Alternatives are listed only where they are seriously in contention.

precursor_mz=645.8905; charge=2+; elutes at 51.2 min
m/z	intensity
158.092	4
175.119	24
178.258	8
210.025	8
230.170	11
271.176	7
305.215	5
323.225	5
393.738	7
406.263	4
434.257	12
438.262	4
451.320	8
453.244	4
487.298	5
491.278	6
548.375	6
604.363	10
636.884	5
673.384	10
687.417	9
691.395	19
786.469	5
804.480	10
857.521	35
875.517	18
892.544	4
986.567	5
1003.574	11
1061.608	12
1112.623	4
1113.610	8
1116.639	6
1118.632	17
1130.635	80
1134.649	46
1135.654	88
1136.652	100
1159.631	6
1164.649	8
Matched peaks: 175.119 (y1 +R); 487.298 (y4 +AQI); 687.417 (y6 +SI); 857.521 (y8 +GI); 434.257 (b1 +(tmtpro)-E); 491.278 (b2 +G); 604.363 (b3 +I); 691.395 (b4 +S); 804.480 (b5 +I); 875.517 (b6 +A); 1003.574 (b7 +Q); 158.092 (y1-NH3); 271.176 (y2-NH3); 673.384 (b4-H2O); 786.469 (b5-H2O); 406.263 (a1); 636.884 (precursor-H2O(2+)); 305.215 (intact tag)
Proposed peptide: (tmtpro)-EGISIAQIR
Conf.: 99%
Could also be: -
Chemical formula: C50[13C]7H100N14[15N]2O17; Monoisotopic mass: 1289.7628 Da; Share of listed intensity explained: 31%; Bond coverage: 8 of 8; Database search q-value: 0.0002; Measured neutral mass: 1289.766 Da; Residues the ladder does not order: none

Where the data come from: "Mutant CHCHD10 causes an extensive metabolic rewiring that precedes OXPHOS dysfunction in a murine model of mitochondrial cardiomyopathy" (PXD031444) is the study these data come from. Species of origin: Mus musculus. Conditions of this sample: material: heart. The enzyme used for digestion was trypsin. Setup: Orbitrap Fusion Lumos, HCD.